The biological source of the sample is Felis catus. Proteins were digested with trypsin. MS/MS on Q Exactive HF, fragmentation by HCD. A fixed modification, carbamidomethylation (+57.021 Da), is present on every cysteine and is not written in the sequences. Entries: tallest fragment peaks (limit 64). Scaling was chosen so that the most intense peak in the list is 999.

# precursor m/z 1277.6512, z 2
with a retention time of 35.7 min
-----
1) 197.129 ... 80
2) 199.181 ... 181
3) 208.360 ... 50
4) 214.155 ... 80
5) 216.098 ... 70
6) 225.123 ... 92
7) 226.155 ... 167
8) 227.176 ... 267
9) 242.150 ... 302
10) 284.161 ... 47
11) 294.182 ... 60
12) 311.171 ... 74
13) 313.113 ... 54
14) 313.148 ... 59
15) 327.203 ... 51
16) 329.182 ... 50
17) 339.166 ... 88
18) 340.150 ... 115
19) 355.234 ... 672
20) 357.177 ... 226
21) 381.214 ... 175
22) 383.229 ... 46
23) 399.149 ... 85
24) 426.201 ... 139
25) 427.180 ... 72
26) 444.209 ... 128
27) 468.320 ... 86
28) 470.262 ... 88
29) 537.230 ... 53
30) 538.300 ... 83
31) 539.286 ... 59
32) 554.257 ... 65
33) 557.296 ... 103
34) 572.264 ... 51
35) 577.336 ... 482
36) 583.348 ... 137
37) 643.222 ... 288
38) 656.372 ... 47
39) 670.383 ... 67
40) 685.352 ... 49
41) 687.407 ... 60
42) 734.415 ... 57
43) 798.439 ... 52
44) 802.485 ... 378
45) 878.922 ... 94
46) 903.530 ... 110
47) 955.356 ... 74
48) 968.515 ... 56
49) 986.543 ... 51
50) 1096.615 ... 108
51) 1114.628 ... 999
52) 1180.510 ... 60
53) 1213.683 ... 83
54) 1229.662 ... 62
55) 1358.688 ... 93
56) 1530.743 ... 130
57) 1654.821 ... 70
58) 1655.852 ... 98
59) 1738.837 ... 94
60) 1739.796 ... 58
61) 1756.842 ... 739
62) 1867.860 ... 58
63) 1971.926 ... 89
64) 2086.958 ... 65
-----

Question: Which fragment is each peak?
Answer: 294.182 y2; 381.214 y3; 577.336 y5; 802.485 y7; 903.530 y8; 1114.628 y10; 1229.662 y11; 1358.688 y12; 1530.743 y14; 1756.842 y16; 878.922 y16++; 1971.926 y18; 2086.958 y19; 227.176 b2; 355.234 b3; 468.320 b4; 583.348 b5; 670.383 b6; 798.439 b7; 1096.615 y10-H2O; 1738.837 y16-H2O; 1867.860 y17-NH3; 199.181 a2; 197.129 internal PV; 214.155 internal LQ-CO; 216.098 internal SQ; 226.155 internal PK; 242.150 internal LQ; 284.161 internal PVS; 327.203 internal TPK; 357.177 internal QLD; 399.149 internal PEGD; 444.209 internal QLDS; 470.262 internal LQLD; 538.300 internal PNTPK; 643.222 internal PEGDED

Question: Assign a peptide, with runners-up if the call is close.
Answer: LLQLDSQPEGDEDPNTPKPVSFK 0.99

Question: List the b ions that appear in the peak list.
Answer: b2, b3, b4, b5, b6 and b7.

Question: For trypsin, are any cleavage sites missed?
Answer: Zero.